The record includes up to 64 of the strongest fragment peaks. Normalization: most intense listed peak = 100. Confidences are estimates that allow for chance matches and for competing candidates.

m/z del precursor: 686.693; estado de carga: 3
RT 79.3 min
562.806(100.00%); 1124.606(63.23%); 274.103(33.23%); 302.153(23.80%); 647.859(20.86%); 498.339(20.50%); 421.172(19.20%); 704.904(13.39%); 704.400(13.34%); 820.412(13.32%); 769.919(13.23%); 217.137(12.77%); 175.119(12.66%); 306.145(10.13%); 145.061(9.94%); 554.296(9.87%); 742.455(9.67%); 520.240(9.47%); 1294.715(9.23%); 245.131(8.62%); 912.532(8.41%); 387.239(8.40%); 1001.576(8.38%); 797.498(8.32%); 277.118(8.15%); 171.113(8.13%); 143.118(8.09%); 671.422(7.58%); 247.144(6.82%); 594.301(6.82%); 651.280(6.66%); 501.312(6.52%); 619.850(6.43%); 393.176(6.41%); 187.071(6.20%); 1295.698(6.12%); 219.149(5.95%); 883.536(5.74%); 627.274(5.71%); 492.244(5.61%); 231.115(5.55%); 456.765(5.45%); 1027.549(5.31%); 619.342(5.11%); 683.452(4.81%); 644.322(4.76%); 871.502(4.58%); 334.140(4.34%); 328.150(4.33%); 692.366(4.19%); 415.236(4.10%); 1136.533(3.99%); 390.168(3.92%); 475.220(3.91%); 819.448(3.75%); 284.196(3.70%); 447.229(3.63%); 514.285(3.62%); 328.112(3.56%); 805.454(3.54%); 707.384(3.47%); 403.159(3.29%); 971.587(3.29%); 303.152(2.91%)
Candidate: SGEFVMIGLPDDNGKPILR [99%]
Formula: C91H148N24O28S
Explained intensity: 81%
Protein's organism: Paracoccus denitrificans
Residues the ladder does not order: S1-G2, G14-K15, P16-L18
Peaks accounted for: 562.806 [y10++]; 1124.606 [y10]; 274.103 [b3]; 302.153 [int. MIG]; 647.859 [y12++]; 498.339 [y4]; 421.172 [b4]; 704.904 [y13++ isotope]; 704.400 [y13++]; 769.919 [y14++]; 217.137 [int. MI-CO]; 175.119 [y1]; 145.061 [b2]; 554.296 [y10-NH3++]; 520.240 [b5]; 1294.715 [y12]; 245.131 [int. MI]; 912.532 [y8]; 797.498 [y7]; 277.118 [int. EF]; 171.113 [int. IG]; 143.118 [int. IG-CO]; 247.144 [int. FV]; 651.280 [b6]; 619.850 [y11++ isotope]; 393.176 [a4]; 187.071 [int. GE]; 219.149 [int. FV-CO]; 627.274 [int. PDDNGK]; 492.244 [a5]; 231.115 [int. VM]; 456.765 [y8++]; 1027.549 [y9]; 619.342 [y11++]; 683.452 [y6]; 334.140 [int. GEF]; 415.236 [int. MIGL]; 819.448 [y15++]; 284.196 [int. IGL]; 514.285 [y9++]; 328.112 [int. PDD]; 403.159 [b4-H2O]
Probably co-isolated: AAYLPLGHVDGAADLFGSGAR, charge 3, m/z 686.68; its peaks: 306.145 [b3]; 447.229 [y5]; 594.301 [y6]; 707.384 [y7]; 1136.533 [y12]

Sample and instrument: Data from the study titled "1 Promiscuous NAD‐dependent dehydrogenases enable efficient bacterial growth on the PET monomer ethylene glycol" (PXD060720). Sampled organism(s): Paracoccus denitrificans SD1. Sample details: material: cells. Proteolysis: trypsin. MS2 spectra: HCD, acquired on Orbitrap Exploris 480.